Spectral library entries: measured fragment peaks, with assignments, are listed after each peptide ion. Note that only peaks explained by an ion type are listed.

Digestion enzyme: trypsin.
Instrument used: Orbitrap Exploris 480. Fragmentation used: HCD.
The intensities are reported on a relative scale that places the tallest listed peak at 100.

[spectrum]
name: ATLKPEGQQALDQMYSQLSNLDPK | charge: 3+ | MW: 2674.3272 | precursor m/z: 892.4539
m/z | norm. int. | ion
----- | ----- | -----
129.10 | 78 | y1-H2O
130.09 | 9 | y1-NH3
136.07 | 31 | immonium Y
147.11 | 18 | y1
173.09 | 13 | b2
226.15 | 10 | y2-H2O
244.16 | 100 | y2
268.16 | 17 | b3-H2O
326.17 | 57 | internal LDP
359.19 | 11 | y3
477.25 | 21 | b9++
512.77 | 23 | b10++
586.32 | 10 | y5
673.35 | 27 | y6
756.38 | 13 | b14++
786.43 | 17 | y7
825.44 | 17 | b8
914.49 | 12 | y8
953.50 | 11 | b9
1001.51 | 33 | y9
1024.53 | 23 | b10
1137.62 | 10 | b11
1164.58 | 34 | y10
1252.65 | 15 | b12
1295.61 | 15 | y11
Reliability: 0.99

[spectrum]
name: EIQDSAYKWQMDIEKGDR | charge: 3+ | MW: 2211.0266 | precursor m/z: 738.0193
m/z | norm. int. | ion
----- | ----- | -----
136.07 | 61 | immonium Y
159.09 | 17 | immonium W
175.12 | 34 | y1
215.14 | 100 | a2
225.12 | 19 | b2-H2O
242.15 | 6 | internal IQ
243.13 | 11 | b2
244.09 | 15 | internal QD
256.09 | 8 | internal DSA-H2O
274.10 | 8 | internal DSA
292.16 | 14 | internal YK
347.16 | 16 | y3
353.18 | 14 | b3-H2O
475.26 | 18 | y4
604.30 | 19 | y5
639.29 | 8 | y10++
703.34 | 19 | y11++
717.39 | 22 | y6
784.87 | 14 | y12++
820.39 | 11 | y13++
832.41 | 25 | y7
863.91 | 14 | y14++
921.42 | 23 | y15++
963.45 | 30 | y8
976.94 | 21 | y16-NH3++
985.45 | 15 | y16++
1074.48 | 8 | y9-NH3
1091.51 | 29 | y9
1277.59 | 46 | y10
1405.68 | 8 | y11
Reliability: 0.99